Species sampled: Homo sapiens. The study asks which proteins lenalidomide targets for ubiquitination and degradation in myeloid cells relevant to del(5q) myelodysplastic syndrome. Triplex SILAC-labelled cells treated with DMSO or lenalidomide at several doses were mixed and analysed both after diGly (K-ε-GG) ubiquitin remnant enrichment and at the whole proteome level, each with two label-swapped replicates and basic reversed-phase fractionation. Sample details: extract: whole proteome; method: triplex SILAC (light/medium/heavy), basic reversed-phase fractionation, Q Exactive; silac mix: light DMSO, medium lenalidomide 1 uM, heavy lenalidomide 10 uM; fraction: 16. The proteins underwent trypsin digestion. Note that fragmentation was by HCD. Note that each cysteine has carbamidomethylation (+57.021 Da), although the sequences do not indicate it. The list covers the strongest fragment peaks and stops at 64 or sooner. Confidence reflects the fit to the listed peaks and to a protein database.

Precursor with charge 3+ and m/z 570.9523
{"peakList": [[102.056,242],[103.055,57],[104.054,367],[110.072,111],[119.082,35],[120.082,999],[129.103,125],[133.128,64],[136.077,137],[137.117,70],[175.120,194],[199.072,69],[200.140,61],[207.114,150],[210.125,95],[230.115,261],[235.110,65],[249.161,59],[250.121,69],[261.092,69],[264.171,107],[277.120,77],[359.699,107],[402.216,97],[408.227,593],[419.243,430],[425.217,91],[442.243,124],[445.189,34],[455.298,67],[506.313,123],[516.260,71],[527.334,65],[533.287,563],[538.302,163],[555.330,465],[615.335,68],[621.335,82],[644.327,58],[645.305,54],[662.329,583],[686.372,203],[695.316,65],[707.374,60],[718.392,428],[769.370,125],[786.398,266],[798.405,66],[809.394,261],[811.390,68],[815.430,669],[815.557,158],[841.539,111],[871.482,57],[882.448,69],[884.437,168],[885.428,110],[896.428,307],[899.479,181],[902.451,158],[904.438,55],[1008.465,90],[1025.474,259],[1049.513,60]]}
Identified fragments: [(175.120, "y1 +R"), (419.243, "y3 +PF"), (210.125, "y3++"), (533.287, "y4 +N"), (662.329, "y5 +E"), (809.394, "y6 +F"), (896.428, "y7 +S"), (1025.474, "y8 +E"), (200.140, "b2 +KA"), (442.243, "b4 +QN"), (555.330, "b5 +I"), (686.372, "b6 +M"), (902.451, "b8 +ES"), (1049.513, "b9 +F"), (402.216, "y3-NH3"), (516.260, "y4-NH3"), (644.327, "y5-H2O"), (645.305, "y5-NH3"), (425.217, "b4-NH3"), (538.302, "b5-NH3"), (884.437, "b8-H2O"), (885.428, "b8-NH3"), (527.334, "a5"), (207.114, "int(SF-CO)"), (235.110, "int(SF)"), (261.092, "int(ME)"), (277.120, "int(FE)"), (102.056, "immonium E"), (104.054, "immonium M"), (120.082, "immonium F")]
Rank 1: KAQNIMESFENPFR
Conf.: 99%
Mods: none | Calculated mass: 1709.8195 Da | Matched intensity: 58% | Source protein: Exosome complex component 10 (EXOSC10, Q01780) | Residues: 680-693 | Organism: Homo sapiens | Order not shown by the fragments: K1-A2, Q3-N4, P12-F13